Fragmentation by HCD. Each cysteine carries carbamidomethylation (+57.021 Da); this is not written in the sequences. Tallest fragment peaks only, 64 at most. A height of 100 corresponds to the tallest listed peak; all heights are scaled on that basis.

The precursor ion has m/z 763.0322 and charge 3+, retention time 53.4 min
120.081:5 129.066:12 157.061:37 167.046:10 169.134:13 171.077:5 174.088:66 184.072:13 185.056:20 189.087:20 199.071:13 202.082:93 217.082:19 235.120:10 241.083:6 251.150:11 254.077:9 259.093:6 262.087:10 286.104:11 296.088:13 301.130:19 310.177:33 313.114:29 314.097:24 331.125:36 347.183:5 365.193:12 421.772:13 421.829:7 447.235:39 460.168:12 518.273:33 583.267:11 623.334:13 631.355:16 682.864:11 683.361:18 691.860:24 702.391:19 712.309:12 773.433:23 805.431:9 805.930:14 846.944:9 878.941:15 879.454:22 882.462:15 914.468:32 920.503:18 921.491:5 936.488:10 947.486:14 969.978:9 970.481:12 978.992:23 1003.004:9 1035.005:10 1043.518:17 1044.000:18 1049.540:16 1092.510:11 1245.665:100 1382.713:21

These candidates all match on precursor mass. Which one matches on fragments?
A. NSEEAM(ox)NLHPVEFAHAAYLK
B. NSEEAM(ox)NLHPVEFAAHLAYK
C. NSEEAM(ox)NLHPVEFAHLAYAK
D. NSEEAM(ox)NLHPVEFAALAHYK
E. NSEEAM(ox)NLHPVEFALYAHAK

Choose D, NSEEAM(ox)NLHPVEFAALAHYK. Counting the matched b and y ions gives 16 for A, 18 for B, 16 for C, 20 for D and 16 for E.

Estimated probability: 99%
Fragment assignments: {"y11": 1245.665, "b2": 202.082, "a2": 174.088, "y3": 447.235, "b3": 331.125, "y4": 518.273, "y2": 310.177, "y16(2+)": 914.468, "b3-H2O": 313.114, "y12(2+)": 691.860, "b3-NH3": 314.097, "y7": 773.433, "y17(2+)": 978.992, "y12": 1382.713, "b2-NH3": 185.056, "internal SE-CO": 189.087, "internal HY": 301.130, "internal SE": 217.082, "y6": 702.391, "y8": 920.503, "y12-NH3(2+)": 683.361, "y18(2+)": 1043.518, "y9": 1049.540, "y5": 631.355, "y16-CH4SO(2+)": 882.462, "y15(2+)": 878.941, "y14(2+) iso1": 805.930, "b2-H2O": 184.072, "y11(2+)": 623.334, "internal SE-H2O": 199.071, "y17-NH3(2+)": 970.481, "internal NLH": 365.193, "b4": 460.168, "y12-H2O(2+)": 682.864, "internal LH": 251.150, "internal HP": 235.120, "internal M(ox)N": 262.087, "y18-NH3(2+)": 1035.005, "y15-CH4SO(2+)": 846.944, "y17-H2O(2+)": 969.978, "y14(2+)": 805.431, "internal EE": 259.093, "internal EE-H2O": 241.083, "imm(F)": 120.081}